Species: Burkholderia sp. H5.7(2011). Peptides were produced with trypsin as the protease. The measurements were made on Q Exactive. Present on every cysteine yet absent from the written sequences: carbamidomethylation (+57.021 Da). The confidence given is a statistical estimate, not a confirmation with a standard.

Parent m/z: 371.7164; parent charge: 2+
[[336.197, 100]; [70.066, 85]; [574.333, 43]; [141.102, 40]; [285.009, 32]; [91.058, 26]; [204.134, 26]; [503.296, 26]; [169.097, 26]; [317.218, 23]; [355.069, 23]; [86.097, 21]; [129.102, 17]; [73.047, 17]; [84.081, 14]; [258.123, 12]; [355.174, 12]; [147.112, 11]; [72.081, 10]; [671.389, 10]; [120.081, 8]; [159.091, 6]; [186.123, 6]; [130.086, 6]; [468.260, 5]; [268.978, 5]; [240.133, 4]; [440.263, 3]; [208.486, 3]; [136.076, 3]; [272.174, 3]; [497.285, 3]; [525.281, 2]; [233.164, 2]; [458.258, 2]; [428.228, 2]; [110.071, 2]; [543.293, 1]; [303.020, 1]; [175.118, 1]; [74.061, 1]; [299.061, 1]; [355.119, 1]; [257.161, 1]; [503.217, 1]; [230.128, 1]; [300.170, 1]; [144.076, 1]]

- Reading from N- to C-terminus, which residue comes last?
  Lysine, written K.

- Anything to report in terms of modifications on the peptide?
  No modification to report.

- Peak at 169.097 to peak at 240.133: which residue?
  Observed difference: 71.036. Matching residue: alanine (A). Residue mass: 71.037.

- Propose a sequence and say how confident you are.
  APAWLGK (prob. 99%)

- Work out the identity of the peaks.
  y1	147.112
y2	204.134
y3	317.218
y4	503.296
y5	574.333
y6	671.389
y6(2+)	336.197
b2	169.097
b3	240.133
y1-H2O	129.102
y1-NH3	130.086
y2-H2O	186.123
a2	141.102
AW-CO internal	230.128
AW internal	258.123
WL-CO internal	272.174
WL internal	300.170
PAW internal	355.174
AWLG internal	428.228
PAWL internal	468.260
PAWLG internal	525.281
imm P	70.066
imm K-NH3	84.081
imm L/I	86.097
imm W	159.091